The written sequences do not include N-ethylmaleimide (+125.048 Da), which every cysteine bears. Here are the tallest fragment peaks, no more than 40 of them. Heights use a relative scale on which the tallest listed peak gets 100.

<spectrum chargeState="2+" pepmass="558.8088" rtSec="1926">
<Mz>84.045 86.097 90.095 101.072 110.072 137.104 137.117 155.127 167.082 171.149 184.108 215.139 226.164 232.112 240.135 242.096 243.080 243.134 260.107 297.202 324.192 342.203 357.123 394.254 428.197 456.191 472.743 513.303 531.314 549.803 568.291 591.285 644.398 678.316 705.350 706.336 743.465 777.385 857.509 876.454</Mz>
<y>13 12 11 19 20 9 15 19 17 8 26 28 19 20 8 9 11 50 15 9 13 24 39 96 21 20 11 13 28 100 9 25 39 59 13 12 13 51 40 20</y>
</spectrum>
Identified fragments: 155.127 = y(1)+ +K(+8.01), 226.164 = y(2)+ +A, 297.202 = y(3)+ +A, 394.254 = y(4)+ +P, 531.314 = y(5)+ +H, 644.398 = y(6)+ +L, 743.465 = y(7)+ +V, 857.509 = y(8)+ +N, 260.107 = b(2)+ +QM, 137.117 = y(1)-H2O+, 242.096 = b(2)-H2O+, 243.080 = b(2)-NH3+, 357.123 = b(3)-NH3+, 456.191 = b(4)-NH3+, 568.291 = b(5)-H2O+, 705.350 = b(6)-H2O+, 706.336 = b(6)-NH3+, 472.743 = b(9)-H2O++, 101.072 = a(1)+, 232.112 = a(2)+, 549.803 = parent-H2O++, 240.135 = int(PAA), 84.045 = imm(Q-NH3), 86.097 = imm(L/I), 110.072 = imm(H)
Ranking:
- QMNVLHPAAK(+8.01) [0.99]
PTMs: a heavy SILAC label on K10 | Chemical formula: C42[13C]6H81N13[15N]2O13S | Theoretical neutral mass: 1115.6001 Da | Error: +2.6 ppm | Bonds covered: 8 of 9 | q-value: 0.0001 | Organism: Drosophila melanogaster | Residues whose order the peaks leave open: Q1-M2

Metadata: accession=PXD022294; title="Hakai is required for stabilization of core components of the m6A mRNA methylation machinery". The sample was sourced from Drosophila melanogaster. Sample conditions: strain: S2R+; material: cells; silac mix: Hakai knockdown (heavy) vs lacZ control knockdown (light), forward. Enzyme: trypsin. Acquired on Q Exactive Plus with HCD.